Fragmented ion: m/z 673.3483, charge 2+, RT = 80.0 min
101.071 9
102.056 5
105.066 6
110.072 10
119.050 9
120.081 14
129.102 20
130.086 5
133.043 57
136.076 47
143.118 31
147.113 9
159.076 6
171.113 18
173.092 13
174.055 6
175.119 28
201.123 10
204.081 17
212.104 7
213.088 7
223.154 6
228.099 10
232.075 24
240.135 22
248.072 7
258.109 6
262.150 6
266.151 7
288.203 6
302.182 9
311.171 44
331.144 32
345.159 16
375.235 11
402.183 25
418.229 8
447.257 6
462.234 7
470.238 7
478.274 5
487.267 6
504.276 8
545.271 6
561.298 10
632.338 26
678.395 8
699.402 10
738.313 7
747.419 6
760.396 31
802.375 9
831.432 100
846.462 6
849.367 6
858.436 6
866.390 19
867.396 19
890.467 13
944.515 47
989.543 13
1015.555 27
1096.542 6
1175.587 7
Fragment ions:
175.119: y1 +R
288.203: y2 +L
375.235: y3 +S
561.298: y4 +E(+57.02)
632.338: y5 +A
760.396: y6 +Q
831.432: y7 +A
944.515: y8 +I
1015.555: y9 +A
1175.587: y10 +C(+57.02)
171.113: b2 +GL
331.144: b3 +C(+57.02)
402.183: b4 +A
143.118: a2
201.123: SL internal
204.081: C(+57.02)A-28 internal
232.075: C(+57.02)A internal
258.109: AE(+57.02) internal
345.159: LC(+57.02)A internal
101.071: imm(Q)
133.043: imm(C(cam))
Candidate sequences:
1. GLC(+57.02)AIAQAE(+57.02)SLR | 75%
2. another sequence or form | 25%
Measured neutral mass: 1344.682 Da

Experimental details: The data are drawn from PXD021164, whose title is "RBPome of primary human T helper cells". The sample was obtained from Homo sapiens. Sample conditions: material: CD4+ T helper cells (TH0 culture); treatment: UV crosslinking; extract: oligo-dT RNA interactome capture eluate, RNase treated. Protease: trypsin. The fragmentation method was HCD, and the measurements were made on Q Exactive HF.